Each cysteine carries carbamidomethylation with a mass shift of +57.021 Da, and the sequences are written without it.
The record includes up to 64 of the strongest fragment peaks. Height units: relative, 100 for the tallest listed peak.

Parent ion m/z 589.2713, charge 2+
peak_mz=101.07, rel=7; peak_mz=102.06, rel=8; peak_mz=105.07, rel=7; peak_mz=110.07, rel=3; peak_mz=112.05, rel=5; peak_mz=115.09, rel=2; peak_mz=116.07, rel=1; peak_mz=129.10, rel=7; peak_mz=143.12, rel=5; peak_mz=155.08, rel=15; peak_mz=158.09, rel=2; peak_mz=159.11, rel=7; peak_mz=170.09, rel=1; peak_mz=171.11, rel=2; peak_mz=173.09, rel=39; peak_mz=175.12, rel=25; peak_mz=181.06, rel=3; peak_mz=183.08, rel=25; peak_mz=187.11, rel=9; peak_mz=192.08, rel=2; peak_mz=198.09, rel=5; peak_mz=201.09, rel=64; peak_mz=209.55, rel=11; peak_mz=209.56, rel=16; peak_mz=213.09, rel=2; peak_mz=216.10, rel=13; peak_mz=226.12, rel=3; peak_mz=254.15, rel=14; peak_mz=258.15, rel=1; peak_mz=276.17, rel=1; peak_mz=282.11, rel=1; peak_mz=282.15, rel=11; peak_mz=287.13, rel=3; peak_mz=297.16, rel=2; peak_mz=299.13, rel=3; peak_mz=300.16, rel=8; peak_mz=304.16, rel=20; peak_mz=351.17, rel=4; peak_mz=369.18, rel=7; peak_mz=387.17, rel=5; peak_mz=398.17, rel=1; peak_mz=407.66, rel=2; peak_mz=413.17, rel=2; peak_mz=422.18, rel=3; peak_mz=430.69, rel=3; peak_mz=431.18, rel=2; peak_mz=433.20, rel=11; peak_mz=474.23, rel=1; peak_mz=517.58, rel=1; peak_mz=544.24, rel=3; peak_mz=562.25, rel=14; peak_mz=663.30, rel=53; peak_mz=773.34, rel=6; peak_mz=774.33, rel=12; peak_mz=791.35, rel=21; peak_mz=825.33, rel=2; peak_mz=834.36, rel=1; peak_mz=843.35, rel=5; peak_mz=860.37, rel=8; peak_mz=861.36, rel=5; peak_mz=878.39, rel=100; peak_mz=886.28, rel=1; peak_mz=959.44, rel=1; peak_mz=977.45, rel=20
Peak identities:
101.07  imm Q
102.06  a1
143.12  internal-AV-CO
158.09  y1-NH3
159.11  internal-VS-CO
171.11  internal-AV
173.09  a2
175.12  y1
183.08  b2-H2O
187.11  internal-VS
198.09  internal-SQ-H2O
201.09  b2
216.10  internal-SQ
258.15  internal-AVS
282.15  b3-H2O
287.13  y2-NH3
300.16  b3
304.16  y2
369.18  b4-H2O
387.17  y6-H2O(2+)
430.69  y7-H2O(2+)
431.18  y7-NH3(2+)
433.20  y3
544.24  y4-H2O
562.25  y4
663.30  y5
773.34  y6-H2O
774.33  y6-NH3
791.35  y6
860.37  y7-H2O
861.36  y7-NH3
878.39  y7
959.44  y8-H2O
977.45  y8
Candidate: EAVSQTEEER [confident]
Modifications: none; Formula: C46H76N14O22; Calculated mass: 1176.5259 Da; Intensity explained: 81%; Bond coverage: 8 of 9; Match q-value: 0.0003; From protein: Uncharacterized protein (BOX15_Mlig010720g2, A0A267EM05); Residues: 793-802; Taxon: Macrostomum lignano; Precursor neutral mass: 1176.528 Da

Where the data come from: Organism: Macrostomum lignano. Sample details: strain: DV1; material: tail tissue; extract: deglycosylated. Peptides were generated by digestion with trypsin. MS2 spectra: HCD, acquired on Q Exactive.